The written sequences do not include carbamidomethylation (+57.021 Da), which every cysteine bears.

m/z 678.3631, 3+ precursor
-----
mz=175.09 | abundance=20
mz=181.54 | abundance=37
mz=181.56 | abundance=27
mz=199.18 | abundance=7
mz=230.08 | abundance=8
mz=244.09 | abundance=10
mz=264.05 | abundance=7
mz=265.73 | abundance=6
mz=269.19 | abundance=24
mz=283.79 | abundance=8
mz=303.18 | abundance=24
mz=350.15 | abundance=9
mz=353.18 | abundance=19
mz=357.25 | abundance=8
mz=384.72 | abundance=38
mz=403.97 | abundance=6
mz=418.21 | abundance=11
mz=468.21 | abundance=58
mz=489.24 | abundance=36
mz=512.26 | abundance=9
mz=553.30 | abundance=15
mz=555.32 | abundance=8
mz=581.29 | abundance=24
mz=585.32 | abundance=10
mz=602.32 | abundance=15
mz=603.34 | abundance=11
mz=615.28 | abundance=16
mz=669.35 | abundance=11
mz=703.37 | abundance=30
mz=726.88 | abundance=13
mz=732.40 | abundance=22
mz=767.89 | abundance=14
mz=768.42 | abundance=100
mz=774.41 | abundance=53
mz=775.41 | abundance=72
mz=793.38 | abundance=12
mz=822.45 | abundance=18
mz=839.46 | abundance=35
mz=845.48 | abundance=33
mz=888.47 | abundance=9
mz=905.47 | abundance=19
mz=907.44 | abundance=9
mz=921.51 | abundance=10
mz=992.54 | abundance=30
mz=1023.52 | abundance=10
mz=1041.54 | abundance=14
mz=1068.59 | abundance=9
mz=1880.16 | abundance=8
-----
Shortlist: {"KEDLVFIFW[Oxidation]APENAPLK": "90%"}
Theoretical neutral mass: 2032.0670 Da | Share of listed intensity explained: 39% | Bonds covered: 9 of 16 | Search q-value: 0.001 | Species: Mus musculus | Measured neutral mass: 2032.067 Da | Residues the ladder does not order: K1-E2, D3-L4, P11-A14, P15-K17
Fragment matches: {"y3": 357.25, "y7": 768.42, "y7^2": 384.72, "y8": 839.46, "y9": 1041.54, "y13^2": 774.41, "y15^2": 888.47, "b5": 585.32, "b6": 732.40, "b7": 845.48, "b8": 992.54, "y8-NH3": 822.45, "y9-H2O": 1023.52, "y9-H2O^2": 512.26}

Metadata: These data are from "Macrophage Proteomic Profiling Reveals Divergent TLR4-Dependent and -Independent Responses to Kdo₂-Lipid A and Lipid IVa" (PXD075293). The specimen is from Mus musculus. Sample details: strain: immortalized bone-marrow-derived macrophages (iBMDM); material: cells; genotype: wild type; treatment: Pam3CSK4 priming then transfected Kdo2-lipid A (double stimulation); time: 6 h priming then 24 h transfection. Enzymatic digestion was performed using trypsin. Recorded with HCD fragmentation (instrument: LTQ Orbitrap Elite).